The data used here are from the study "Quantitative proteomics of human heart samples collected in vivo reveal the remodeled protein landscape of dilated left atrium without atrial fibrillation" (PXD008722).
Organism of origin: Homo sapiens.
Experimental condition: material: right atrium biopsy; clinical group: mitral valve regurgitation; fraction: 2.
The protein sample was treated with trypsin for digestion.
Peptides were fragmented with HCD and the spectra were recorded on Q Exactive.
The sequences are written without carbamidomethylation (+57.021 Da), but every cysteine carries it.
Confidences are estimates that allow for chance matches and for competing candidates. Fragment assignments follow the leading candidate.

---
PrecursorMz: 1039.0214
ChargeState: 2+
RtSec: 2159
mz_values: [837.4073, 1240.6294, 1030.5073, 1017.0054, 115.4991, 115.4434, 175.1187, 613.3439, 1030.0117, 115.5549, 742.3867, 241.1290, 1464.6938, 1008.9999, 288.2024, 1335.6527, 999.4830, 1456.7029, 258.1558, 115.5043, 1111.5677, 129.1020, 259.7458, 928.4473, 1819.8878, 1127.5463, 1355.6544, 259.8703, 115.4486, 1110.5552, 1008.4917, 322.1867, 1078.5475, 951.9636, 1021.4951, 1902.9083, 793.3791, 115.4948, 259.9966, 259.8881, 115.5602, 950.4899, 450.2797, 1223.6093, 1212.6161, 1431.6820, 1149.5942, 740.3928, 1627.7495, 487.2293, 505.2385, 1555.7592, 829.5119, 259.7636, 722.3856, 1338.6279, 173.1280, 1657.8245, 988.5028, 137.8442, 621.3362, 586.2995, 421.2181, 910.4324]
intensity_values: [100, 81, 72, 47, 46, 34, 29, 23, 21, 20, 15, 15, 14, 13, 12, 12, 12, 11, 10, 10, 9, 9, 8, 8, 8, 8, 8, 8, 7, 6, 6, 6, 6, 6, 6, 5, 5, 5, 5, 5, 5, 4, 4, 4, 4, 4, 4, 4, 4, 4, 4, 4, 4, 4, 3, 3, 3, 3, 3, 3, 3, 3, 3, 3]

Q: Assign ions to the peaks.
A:
ion	m/z
y1	175.1187
y2	322.1867
y3	450.2797
y4	613.3439
y5	742.3867
y7	928.4473
y8	999.4830
y9	1127.5463
y10	1240.6294
y11	1355.6544
y12	1456.7029
y13	1555.7592
y15	1819.8878
y16^2+	988.5028
b2	258.1558
b3	421.2181
b5	621.3362
b6	722.3856
b7	837.4073
b8	950.4899
b9	1078.5475
b10	1149.5942
b12	1335.6527
b13	1464.6938
b14	1627.7495
b16	1902.9083
b16^2+	951.9636
y10-NH3	1223.6093
y11-NH3	1338.6279
b2-NH3	241.1290
b4-NH3	505.2385
prec-H2O^2+	1030.0117
prec-NH3^2+	1030.5073

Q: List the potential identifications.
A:
* TRYTVTDLQAGEEYKFR (99%)

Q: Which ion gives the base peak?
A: The peak at m/z 837.4073 is b7: the first 7 residues (TRYTVTD), charge 1+.

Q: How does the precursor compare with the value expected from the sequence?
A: Calculated m/z 1039.0211 implies an error of +0.3 ppm.

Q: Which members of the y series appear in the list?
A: y1, y2, y3, y4, y5, y7, y8, y9, y10, y11, y12, y13, y15 and y16.